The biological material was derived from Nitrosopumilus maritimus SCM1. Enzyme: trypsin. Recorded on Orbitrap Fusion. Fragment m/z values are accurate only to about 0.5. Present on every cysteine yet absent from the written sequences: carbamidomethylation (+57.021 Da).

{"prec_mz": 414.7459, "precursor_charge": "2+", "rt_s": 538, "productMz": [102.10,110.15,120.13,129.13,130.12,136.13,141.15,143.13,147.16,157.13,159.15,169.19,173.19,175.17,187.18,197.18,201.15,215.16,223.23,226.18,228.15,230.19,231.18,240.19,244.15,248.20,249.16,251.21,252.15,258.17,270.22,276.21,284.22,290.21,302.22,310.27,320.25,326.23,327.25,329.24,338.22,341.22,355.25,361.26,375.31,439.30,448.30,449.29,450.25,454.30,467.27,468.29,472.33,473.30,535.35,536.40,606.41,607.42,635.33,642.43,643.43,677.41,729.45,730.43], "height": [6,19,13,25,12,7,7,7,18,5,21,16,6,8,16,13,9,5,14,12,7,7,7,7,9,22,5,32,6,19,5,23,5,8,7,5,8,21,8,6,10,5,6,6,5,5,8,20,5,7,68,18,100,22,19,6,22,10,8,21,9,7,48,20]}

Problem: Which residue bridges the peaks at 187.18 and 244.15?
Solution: Gap: 56.97 | Match: glycine (G) | Residue mass: 57.02

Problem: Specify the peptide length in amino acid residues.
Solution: A total of 8 residues.

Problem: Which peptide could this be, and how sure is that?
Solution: VSGIPVEK
P(correct): 0.99
Also possible: -

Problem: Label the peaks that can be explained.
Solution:
ion	m/z
y1	147.16
y2	276.21
y3	375.31
y4	472.33
y6	642.43
y7	729.45
b2	187.18
b3	244.15
y1-H2O	129.13
y2-H2O	258.17
b2-H2O	169.19
b3-H2O	226.18
b6-H2O	535.35
a2	159.15
a4	329.24
y4 isotope	473.30
b6-H2O isotope	536.40
y6 isotope	643.43
y7 isotope	730.43